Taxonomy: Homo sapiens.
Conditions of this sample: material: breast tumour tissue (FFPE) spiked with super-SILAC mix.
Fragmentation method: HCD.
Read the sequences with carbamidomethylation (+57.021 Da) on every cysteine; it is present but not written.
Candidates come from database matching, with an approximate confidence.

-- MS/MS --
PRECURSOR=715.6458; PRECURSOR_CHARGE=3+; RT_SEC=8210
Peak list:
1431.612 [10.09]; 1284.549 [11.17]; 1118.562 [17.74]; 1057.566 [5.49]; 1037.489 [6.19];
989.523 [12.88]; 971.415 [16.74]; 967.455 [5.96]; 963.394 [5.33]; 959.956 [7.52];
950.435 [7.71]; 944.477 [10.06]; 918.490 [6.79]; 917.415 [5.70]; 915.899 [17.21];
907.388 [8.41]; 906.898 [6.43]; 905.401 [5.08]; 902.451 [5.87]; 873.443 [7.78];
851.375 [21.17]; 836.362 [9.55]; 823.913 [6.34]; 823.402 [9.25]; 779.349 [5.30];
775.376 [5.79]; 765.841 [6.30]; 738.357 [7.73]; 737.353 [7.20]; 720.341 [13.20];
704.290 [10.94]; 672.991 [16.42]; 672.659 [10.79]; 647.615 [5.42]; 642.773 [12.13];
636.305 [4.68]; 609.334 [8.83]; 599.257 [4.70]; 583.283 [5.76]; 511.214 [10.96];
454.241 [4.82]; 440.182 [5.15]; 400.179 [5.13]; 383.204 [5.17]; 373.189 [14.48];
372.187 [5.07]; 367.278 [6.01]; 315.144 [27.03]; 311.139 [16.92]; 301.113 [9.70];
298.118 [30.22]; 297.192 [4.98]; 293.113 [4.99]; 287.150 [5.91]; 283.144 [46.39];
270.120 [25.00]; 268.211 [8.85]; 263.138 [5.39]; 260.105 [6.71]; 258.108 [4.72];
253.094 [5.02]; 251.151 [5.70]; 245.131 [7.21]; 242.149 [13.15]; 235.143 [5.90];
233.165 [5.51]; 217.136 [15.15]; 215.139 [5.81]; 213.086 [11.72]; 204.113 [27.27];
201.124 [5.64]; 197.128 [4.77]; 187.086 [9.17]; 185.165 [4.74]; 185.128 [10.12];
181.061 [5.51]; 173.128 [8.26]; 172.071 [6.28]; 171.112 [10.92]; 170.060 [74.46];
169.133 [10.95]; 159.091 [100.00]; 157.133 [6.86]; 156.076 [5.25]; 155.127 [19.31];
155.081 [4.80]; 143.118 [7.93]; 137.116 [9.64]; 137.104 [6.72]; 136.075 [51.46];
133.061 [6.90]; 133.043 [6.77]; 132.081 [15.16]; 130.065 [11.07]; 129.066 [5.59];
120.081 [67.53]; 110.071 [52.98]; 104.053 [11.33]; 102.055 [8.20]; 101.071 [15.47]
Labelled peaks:
133.061 → y1 +N
270.120 → y2 +H
383.204 → y3 +L
454.241 → y4 +A
583.283 → y5 +E
720.341 → y6 +H
851.375 → y7 +M
950.435 → y8 +V
1037.489 → y9 +S
599.257 → y10^2 +C
1284.549 → y11 +S
642.773 → y11^2
1431.612 → y12 +F
765.841 → y13^2 +V
915.899 → y16^2 +QGN[+0.9840]
315.144 → b2 +WQ
253.094 → y2-NH3
283.144 → y5-H2O^2
906.898 → y16-H2O^2
907.388 → y16-NH3^2
971.415 → y17-NH3^2
298.118 → b2-NH3
287.150 → a2
157.133 → AL-CO internal
185.128 → AL internal
251.151 → LH internal
301.113 → QGN[+0.9840] internal
400.179 → QGN[+0.9840]V internal
101.071 → immonium Q
102.055 → immonium E
104.053 → immonium M
110.071 → immonium H
120.081 → immonium F
133.043 → immonium C(cam)
159.091 → immonium W
Ranked matches:
  WQQGN[+0.9840]VFSCSVMHEALHN (confidence 65%)
  WQQ[+0.9840]GNVFSCSVMHEALHN (confidence 30%)
Precursor neutral mass: 2143.916 Da